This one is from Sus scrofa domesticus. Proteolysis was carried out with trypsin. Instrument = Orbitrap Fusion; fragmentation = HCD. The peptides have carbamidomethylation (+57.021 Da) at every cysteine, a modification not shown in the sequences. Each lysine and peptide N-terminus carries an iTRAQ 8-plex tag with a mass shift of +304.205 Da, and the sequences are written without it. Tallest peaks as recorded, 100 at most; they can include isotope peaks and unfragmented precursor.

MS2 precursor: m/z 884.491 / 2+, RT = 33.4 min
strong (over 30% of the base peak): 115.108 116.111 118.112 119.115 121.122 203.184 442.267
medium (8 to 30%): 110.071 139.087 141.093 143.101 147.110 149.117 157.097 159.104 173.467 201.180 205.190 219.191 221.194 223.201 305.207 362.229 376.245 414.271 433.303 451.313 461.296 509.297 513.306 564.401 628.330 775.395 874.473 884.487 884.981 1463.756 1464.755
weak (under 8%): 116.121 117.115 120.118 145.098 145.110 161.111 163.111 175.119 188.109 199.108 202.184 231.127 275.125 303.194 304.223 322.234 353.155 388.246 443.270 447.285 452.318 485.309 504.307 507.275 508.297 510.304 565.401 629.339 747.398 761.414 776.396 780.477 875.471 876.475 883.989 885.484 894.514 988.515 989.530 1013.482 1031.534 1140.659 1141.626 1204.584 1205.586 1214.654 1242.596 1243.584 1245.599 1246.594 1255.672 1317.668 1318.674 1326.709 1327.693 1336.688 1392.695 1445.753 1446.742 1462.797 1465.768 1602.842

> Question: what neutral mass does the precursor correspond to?
With 1.00728 as the proton mass, (m/z − 1.00728) × 2 = 1766.967 Da.

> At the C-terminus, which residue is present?
Residue: lysine (K).

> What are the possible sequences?
HADFVNSELK
Certainty: 99%
Alternatives: none close

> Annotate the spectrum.
imm H 110.071, reporter 115.108, reporter 116.111, reporter 116.121, reporter 117.115, reporter 118.112, reporter 119.115, reporter 120.118, reporter 121.122, a1 414.271, y1-H2O 433.303, b1 442.267, b1 iso1 443.270, y1 451.313, y1 iso1 452.318, a2 485.309, b2 513.306, y2 564.401, y2 iso1 565.401, b3 628.330, b3 iso1 629.339, b4 775.395, b4 iso1 776.396, y4 780.477, b5 874.473, b5 iso1 875.471, b5 iso2 876.475, precursor²⁺ 884.487, precursor²⁺ iso1 884.981, precursor²⁺ iso2 885.484, y5 894.514, b6 988.515, y7 1140.659, b8 1204.584, b8 iso1 1205.586, y8 1255.672, b9 1317.668, b9 iso1 1318.674, y9 1326.709

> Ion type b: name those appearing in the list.
b1, b2, b3, b4, b5, b6, b8 and b9.

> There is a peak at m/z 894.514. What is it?
At m/z 894.514: y5, corresponding to the last 5 residues (NSELK), charge 1+.

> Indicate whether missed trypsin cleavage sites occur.
Zero.

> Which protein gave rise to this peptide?
Nebulin isoform 3 (A0A481BBQ7), residues 4457 to 4466 (other genes whose proteins hold it: 83).